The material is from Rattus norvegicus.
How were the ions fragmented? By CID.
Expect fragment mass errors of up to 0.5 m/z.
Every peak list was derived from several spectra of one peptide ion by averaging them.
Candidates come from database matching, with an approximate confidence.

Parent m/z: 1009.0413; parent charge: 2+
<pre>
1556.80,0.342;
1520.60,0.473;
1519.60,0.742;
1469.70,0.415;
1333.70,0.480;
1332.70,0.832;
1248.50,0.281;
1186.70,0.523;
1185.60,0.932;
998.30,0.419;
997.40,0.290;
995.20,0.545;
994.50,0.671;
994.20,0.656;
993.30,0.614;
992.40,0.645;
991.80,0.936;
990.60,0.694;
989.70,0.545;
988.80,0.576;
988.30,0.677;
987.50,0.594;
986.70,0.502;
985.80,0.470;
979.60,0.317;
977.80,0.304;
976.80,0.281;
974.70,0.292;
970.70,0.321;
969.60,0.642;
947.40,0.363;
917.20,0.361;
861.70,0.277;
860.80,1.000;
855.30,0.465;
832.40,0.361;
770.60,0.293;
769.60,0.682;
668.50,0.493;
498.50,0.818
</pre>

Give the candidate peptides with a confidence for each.
#1 SPIYSHFSETVTGLPIIR (confident)

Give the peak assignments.
498.50 → y4+
668.50 → y6+
769.60 → y7+
770.60 → y7+ iso1
832.40 → b7+
917.20 → y16++
969.60 → y9+
970.70 → y9+ iso1
1185.60 → y11+
1186.70 → y11+ iso1
1248.50 → b11+
1332.70 → y12+
1333.70 → y12+ iso1
1469.70 → y13+
1519.60 → b14+
1520.60 → b14+ iso1
1556.80 → y14+

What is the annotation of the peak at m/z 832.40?
m/z 832.40 corresponds to b7+, i.e. the first 7 residues (SPIYSHF), charge 1+.

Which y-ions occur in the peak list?
y4, y6, y7, y9, y11, y12, y13, y14 and y16.

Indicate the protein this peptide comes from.
ATP-binding cassette sub-family C member 2 (Abcc2, Q63120), residues 1153 to 1170.